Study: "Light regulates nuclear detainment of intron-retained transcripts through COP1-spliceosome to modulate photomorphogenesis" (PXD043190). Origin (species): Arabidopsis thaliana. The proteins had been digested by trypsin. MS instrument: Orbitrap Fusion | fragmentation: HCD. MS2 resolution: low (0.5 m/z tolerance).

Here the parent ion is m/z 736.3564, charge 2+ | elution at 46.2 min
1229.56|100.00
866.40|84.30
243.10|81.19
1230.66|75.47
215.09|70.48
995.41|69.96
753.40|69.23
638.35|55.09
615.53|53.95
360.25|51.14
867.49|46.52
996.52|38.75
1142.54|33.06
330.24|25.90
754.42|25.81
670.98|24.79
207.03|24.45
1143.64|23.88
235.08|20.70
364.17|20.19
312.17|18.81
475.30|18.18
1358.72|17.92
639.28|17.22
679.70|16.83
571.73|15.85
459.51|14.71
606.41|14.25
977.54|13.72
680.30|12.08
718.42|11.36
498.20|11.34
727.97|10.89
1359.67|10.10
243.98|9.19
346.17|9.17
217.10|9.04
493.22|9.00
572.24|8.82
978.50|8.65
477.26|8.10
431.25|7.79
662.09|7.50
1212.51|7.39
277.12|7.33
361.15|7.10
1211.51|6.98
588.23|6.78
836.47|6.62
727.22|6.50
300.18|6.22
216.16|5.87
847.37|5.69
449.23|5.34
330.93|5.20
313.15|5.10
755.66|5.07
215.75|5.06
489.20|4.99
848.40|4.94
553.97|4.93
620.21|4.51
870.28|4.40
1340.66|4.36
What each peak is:
360.25 y3 +GKR
475.30 y4 +D
638.35 y5 +Y
753.40 y6 +D
866.40 y7 +L
995.41 y8 +E
498.20 y8^2
1142.54 y9 +F
571.73 y9^2
1229.56 y10 +S
615.53 y10^2
1358.72 y11 +E
679.70 y11^2
243.10 b2 +IE
330.24 b3 +S
477.26 b4 +F
977.54 y8-H2O
489.20 y8-H2O^2
1211.51 y10-H2O
1212.51 y10-NH3
1340.66 y11-H2O
670.98 y11-H2O^2
312.17 b3-H2O
588.23 b5-H2O
215.09 a2
449.23 a4
606.41 b5 or y10-H2O^2
361.15 y3+i
639.28 y5+i
754.42 y6+i
867.49 y7+i
996.52 y8+i
1143.64 y9+i
1230.66 y10+i
1359.67 y11+i
Peptide matches:
* IESFELDYDGKR - 0.99
Formula: C65H98N16O23; Monoisotopic mass: 1470.6991 Da; Precursor mass error: -0.6 ppm; Share of listed intensity explained: 81%; Backbone bonds with an ion: 9 of 11; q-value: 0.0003; Observed mass: 1470.698 Da; Order not fixed by the main ion series: G10-R12